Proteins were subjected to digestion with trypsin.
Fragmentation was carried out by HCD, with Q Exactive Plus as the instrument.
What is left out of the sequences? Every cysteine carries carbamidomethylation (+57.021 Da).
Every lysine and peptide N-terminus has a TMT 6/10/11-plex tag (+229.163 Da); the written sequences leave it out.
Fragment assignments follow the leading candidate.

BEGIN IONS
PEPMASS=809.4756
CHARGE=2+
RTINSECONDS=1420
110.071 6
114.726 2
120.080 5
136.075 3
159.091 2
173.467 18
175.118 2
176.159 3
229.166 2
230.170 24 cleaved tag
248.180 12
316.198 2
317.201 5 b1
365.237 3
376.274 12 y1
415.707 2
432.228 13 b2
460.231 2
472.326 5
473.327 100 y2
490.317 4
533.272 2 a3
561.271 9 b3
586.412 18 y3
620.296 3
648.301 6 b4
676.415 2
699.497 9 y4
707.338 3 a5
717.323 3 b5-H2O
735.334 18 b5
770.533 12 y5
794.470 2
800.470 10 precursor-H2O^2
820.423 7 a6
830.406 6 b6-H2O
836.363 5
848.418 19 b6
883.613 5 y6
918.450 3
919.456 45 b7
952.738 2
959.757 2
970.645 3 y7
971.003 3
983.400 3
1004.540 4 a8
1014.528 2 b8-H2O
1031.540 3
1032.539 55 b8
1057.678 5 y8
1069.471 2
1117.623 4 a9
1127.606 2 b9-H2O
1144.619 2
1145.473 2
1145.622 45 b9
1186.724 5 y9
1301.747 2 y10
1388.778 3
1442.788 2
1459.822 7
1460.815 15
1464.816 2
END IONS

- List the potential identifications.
  SDESSIALLPK - secure, 99%

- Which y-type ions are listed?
  y1, y2, y3, y4, y5, y6, y7, y8, y9 and y10.

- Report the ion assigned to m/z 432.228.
  Assignment for m/z 432.228: b2, i.e. the first 2 residues (SD), charge 1+.

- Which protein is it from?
  Large ribosomal subunit protein mL50 (CTHT_0044990, G0S991, Chaetomium thermophilum), residues 748 to 758.

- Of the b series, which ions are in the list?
  b1, b2, b3, b4, b5, b6, b7, b8 and b9.